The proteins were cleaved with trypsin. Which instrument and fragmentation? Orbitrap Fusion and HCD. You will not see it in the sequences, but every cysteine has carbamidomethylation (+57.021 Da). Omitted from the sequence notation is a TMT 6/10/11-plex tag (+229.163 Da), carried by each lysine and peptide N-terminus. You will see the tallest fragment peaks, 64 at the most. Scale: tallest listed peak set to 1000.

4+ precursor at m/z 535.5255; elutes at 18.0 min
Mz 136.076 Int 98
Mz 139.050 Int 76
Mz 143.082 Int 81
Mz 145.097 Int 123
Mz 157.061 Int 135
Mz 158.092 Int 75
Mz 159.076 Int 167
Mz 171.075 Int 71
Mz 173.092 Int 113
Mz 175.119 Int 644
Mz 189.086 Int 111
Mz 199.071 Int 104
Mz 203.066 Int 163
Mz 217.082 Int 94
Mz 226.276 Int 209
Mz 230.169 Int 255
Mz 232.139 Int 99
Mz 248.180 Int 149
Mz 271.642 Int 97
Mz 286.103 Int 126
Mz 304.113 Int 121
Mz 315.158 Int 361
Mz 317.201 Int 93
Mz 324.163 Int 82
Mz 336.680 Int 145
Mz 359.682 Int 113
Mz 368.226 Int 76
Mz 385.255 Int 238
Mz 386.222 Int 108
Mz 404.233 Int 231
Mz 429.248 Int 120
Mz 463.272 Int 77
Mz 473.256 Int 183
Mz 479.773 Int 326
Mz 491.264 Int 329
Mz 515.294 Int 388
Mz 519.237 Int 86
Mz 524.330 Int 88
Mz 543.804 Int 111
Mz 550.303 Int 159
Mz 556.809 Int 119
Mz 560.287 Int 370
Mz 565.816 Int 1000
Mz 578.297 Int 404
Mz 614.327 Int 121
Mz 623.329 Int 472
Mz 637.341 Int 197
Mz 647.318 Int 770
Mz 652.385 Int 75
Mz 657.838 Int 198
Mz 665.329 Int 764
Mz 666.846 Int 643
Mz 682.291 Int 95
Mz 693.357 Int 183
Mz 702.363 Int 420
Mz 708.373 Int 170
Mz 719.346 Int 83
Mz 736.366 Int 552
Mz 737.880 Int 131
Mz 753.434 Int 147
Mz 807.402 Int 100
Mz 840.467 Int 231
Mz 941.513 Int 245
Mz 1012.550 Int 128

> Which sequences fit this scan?
SSSSSAASDTATSTQRPLR (secure, 99%)

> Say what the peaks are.
y10(2+) at 565.816; b5-H2O at 647.318; b5 at 665.329; y1 at 175.119; y12(2+) at 666.846; b6 at 736.366; y11(2+) at 623.329; y13(2+) at 702.363; b4 at 578.297; y9(2+) at 515.294; b4-H2O at 560.287; b3 at 491.264; y8(2+) at 479.773; whole tag at 230.169; y8-NH3 at 941.513; y3 at 385.255; b2 at 404.233; y7-NH3 at 840.467; y12-H2O(2+) at 657.838; y13-H2O(2+) at 693.357; b3-H2O at 473.256; a6 at 708.373; SA internal at 159.076; SD internal at 203.066; a4 at 550.303; y6-NH3 at 753.434; y14(2+) at 737.880; y9-NH3 at 1012.550; SDT-H2O internal at 286.103; TA-CO internal at 145.097; y11-H2O(2+) at 614.327; SDT internal at 304.113; y7(2+) at 429.248; y10-H2O(2+) at 556.809; TA internal at 173.092; TS internal at 189.086; b2-H2O at 386.222; DT-H2O internal at 199.071; b7 at 807.402; DT internal at 217.082; b1 at 317.201; y4-NH3 at 524.330; AA internal at 143.082; a3 at 463.272; y3-NH3 at 368.226; y5-NH3 at 652.385; y1-NH3 at 158.092; TS-H2O internal at 171.075

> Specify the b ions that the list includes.
b1, b2, b3, b4, b5, b6 and b7.

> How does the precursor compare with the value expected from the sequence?
m/z calculated: 535.5264. Resulting error: -1.7 ppm.

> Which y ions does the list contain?
y1, y3, y7, y8, y9, y10, y11, y12, y13 and y14.